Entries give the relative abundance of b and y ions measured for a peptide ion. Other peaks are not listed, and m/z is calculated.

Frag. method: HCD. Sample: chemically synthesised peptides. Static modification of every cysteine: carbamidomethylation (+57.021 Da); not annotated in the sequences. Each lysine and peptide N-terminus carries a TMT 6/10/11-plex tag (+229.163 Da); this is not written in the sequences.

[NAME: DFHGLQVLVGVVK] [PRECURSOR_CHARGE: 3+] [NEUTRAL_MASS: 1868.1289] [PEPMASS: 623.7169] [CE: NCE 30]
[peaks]
315.166 : 1 "b3 2+" / 343.677 : 8 "b4 2+" / 345.197 : 1 "b1" / 376.276 : 13 "y1" / 400.219 : 8 "b5 2+" /
464.248 : 86 "b6 2+" / 475.344 : 23 "y2" / 513.782 : 100 "b7 2+" / 570.324 : 47 "b8 2+" / 574.413 : 10 "y3" /
619.858 : 12 "b9 2+" / 629.324 : 4 "b3" / 631.434 : 56 "y4" / 648.369 : 13 "b10 2+" / 686.346 : 2 "b4" /
697.903 : 2 "b11 2+" / 730.502 : 29 "y5" / 799.430 : 5 "b5" / 843.586 : 11 "y6" / 927.489 : 2 "b6" /
942.655 : 3 "y7" / 1026.557 : 2 "b7"

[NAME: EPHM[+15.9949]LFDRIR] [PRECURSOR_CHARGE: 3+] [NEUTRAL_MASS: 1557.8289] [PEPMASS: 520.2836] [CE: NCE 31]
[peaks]
175.119 : 40 "y1" / 222.656 : 100 "y3 2+" / 297.166 : 40 "b3 2+" / 359.213 : 40 "b1" / 370.684 : 20 "b4 2+" /
593.324 : 20 "b3" / 600.819 : 20 "y9 2+"

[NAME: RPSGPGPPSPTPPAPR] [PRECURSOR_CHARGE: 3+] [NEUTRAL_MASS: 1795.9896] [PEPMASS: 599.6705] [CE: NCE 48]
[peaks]
172.108 : 2 "y3 2+" / 175.119 : 29 "y1" / 193.639 : 4 "b1 2+" / 220.634 : 5 "y4 2+" / 242.166 : 3 "b2 2+" /
269.161 : 25 "y5 2+" / 272.172 : 35 "y2" / 285.682 : 5 "b3 2+" / 314.192 : 45 "b4 2+" / 343.209 : 8 "y3" /
362.719 : 21 "b5 2+" / 386.271 : 29 "b1" / 391.230 : 82 "b6 2+" / 439.756 : 86 "b7 2+" / 440.262 : 100 "y4" /
488.282 : 18 "b8 2+" / 531.798 : 33 "b9 2+" / 537.314 : 99 "y5" / 570.356 : 6 "b3" / 627.378 : 27 "b4" /
630.849 : 8 "b11 2+" / 638.362 : 12 "y6" / 724.430 : 11 "b5" / 735.415 : 38 "y7" / 763.420 : 3 "b14 2+" /
781.452 : 50 "b6" / 822.447 : 18 "y8" / 878.505 : 3 "b7" / 919.500 : 34 "y9" / 1016.552 : 5 "y10" /
1062.589 : 4 "b9" / 1073.574 : 4 "y11"

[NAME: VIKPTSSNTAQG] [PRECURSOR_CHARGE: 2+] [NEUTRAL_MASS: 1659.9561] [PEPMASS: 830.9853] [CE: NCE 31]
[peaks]
204.098 : 14 "y2" / 275.135 : 5 "y3" / 329.239 : 29 "b1" / 376.183 : 2 "y4" / 442.323 : 18 "b2" /
542.860 : 6 "b6 2+" / 586.376 : 8 "b7 2+" / 643.398 : 42 "b8 2+" / 693.922 : 91 "b9 2+" / 729.440 : 100 "b10 2+" /
793.469 : 87 "b11 2+" / 799.581 : 40 "b3" / 862.390 : 17 "y9" / 1171.745 : 2 "b7" / 1219.648 : 7 "y10" /
1285.788 : 7 "b8" / 1332.732 : 11 "y11" / 1386.836 : 4 "b9" / 1457.873 : 4 "b10"

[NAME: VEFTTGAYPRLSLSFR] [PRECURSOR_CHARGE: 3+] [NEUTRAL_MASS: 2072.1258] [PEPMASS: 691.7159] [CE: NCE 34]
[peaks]
175.119 : 100 "y1" / 322.187 : 9 "y2" / 329.239 : 44 "b1" / 409.219 : 10 "y3" / 458.281 : 43 "b2" /
488.290 : 21 "y8 2+" / 522.303 : 5 "y4" / 569.822 : 4 "y9 2+" / 605.350 : 25 "b3" / 609.336 : 15 "y5" /
633.851 : 9 "y11 2+" / 676.364 : 28 "b10 2+" / 684.375 : 12 "y12 2+" / 706.397 : 19 "b4" / 722.420 : 27 "y6" /
734.899 : 12 "y13 2+" / 776.422 : 10 "b12 2+" / 807.445 : 6 "b5" / 808.433 : 33 "y14 2+" / 832.964 : 14 "b13 2+" /
864.466 : 28 "b6" / 872.954 : 47 "y15 2+" / 876.480 : 36 "b14 2+" / 935.504 : 47 "b7" / 950.014 : 32 "b15 2+" /
1098.567 : 10 "b8"

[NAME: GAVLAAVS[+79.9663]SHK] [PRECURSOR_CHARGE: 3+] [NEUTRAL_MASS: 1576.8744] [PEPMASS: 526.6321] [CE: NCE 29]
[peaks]
257.171 : 70 "y2 2+" / 300.687 : 36 "y3 2+" / 358.229 : 8 "b2" / 376.276 : 100 "y1" / 384.186 : 11 "y4 2+" /
433.720 : 5 "y5 2+" / 457.297 : 39 "b3" / 469.239 : 7 "y6 2+" / 513.335 : 66 "y2" / 570.381 : 60 "b4" /
600.367 : 19 "y3" / 641.418 : 86 "b5" / 712.456 : 100 "b6" / 811.524 : 16 "b7"

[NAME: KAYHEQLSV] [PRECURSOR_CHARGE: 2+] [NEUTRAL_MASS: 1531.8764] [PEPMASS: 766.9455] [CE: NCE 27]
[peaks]
446.261 : 2 "y4" / 479.797 : 8 "b4 2+" / 544.319 : 23 "b5 2+" / 587.428 : 3 "b1" / 608.348 : 72 "b6 2+" /
658.465 : 3 "b2" / 664.890 : 100 "b7 2+" / 708.406 : 48 "b8 2+" / 712.362 : 4 "y6" / 821.529 : 5 "b3" /
875.426 : 2 "y7" / 946.463 : 1 "y8" / 958.587 : 4 "b4" / 1087.630 : 4 "b5"

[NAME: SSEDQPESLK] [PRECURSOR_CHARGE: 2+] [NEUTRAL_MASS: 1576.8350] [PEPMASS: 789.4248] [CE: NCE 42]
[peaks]
317.202 : 29 "b1" / 376.276 : 57 "y1" / 404.234 : 15 "b2" / 489.360 : 15 "y2" / 533.277 : 18 "b3" /
576.392 : 25 "y3" / 648.304 : 100 "b4" / 705.434 : 5 "y4" / 776.362 : 29 "b5" / 802.487 : 35 "y5" /
873.415 : 3 "b6" / 930.546 : 7 "y6" / 1002.458 : 7 "b7" / 1045.573 : 2 "y7" / 1089.490 : 5 "b8" /
1202.574 : 2 "b9" / 1261.647 : 1 "y9"

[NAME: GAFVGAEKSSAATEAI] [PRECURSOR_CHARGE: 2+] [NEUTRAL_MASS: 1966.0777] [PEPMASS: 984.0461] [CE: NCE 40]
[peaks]
132.102 : 6 "y1" / 203.139 : 4 "y2" / 287.192 : 47 "b1" / 332.182 : 1 "y3" / 358.229 : 85 "b2" /
505.297 : 100 "b3" / 604.366 : 48 "b4" / 609.866 : 16 "b8 2+" / 653.382 : 16 "b9 2+" / 661.387 : 33 "b5" /
696.898 : 33 "b10 2+" / 732.424 : 63 "b6" / 767.935 : 28 "b12 2+" / 818.459 : 17 "b13 2+" / 861.467 : 32 "b7" /
882.980 : 13 "b14 2+" / 918.499 : 3 "b15 2+" / 1106.625 : 8 "y9" / 1235.668 : 5 "y10" / 1306.705 : 5 "y11" /
1363.727 : 4 "y12" / 1462.795 : 3 "y13"

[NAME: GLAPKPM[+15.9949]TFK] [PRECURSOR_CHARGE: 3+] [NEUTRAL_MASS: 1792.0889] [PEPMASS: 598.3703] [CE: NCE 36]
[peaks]
287.192 : 19 "b1" / 376.276 : 24 "y1" / 400.276 : 43 "b2" / 434.744 : 6 "y5 2+" / 463.315 : 100 "b5 2+" /
471.313 : 73 "b3" / 511.842 : 3 "b6 2+" / 523.344 : 51 "y2" / 568.366 : 7 "b4" / 624.392 : 24 "y3" /
635.883 : 3 "b8 2+" / 661.899 : 21 "y7 2+" / 697.418 : 8 "y8 2+" / 709.418 : 6 "b9 2+" / 868.480 : 26 "y5" /
925.624 : 8 "b5" / 1417.828 : 12 "b9"

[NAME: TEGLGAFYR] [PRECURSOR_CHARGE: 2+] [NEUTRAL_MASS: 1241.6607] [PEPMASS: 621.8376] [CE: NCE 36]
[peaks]
175.119 : 72 "y1" / 331.218 : 19 "b1" / 338.182 : 9 "y2" / 460.260 : 23 "b2" / 485.251 : 5 "y3" /
517.282 : 22 "b3" / 556.288 : 5 "y4" / 613.309 : 21 "y5" / 630.366 : 18 "b4" / 687.387 : 65 "b5" /
726.393 : 6 "y6" / 758.425 : 100 "b6" / 783.415 : 50 "y7" / 905.493 : 53 "b7" / 912.457 : 27 "y8"

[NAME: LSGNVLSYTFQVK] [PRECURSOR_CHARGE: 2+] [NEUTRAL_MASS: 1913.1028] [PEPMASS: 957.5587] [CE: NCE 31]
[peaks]
343.254 : 58 "b1" / 376.276 : 100 "y1" / 430.286 : 25 "b2" / 475.344 : 47 "y2" / 487.308 : 12 "b3" /
601.351 : 45 "b4" / 603.403 : 33 "y3" / 700.419 : 65 "b5" / 750.471 : 30 "y4" / 813.503 : 66 "b6" /
851.519 : 42 "y5" / 900.535 : 37 "b7" / 1014.582 : 29 "y6" / 1063.599 : 21 "b8" / 1101.614 : 58 "y7" /
1164.646 : 21 "b9" / 1214.698 : 45 "y8" / 1311.715 : 13 "b10" / 1313.767 : 10 "y9" / 1427.810 : 7 "y10" /
1439.773 : 25 "b11" / 1484.831 : 14 "y11" / 1538.842 : 23 "b12" / 1571.863 : 29 "y12"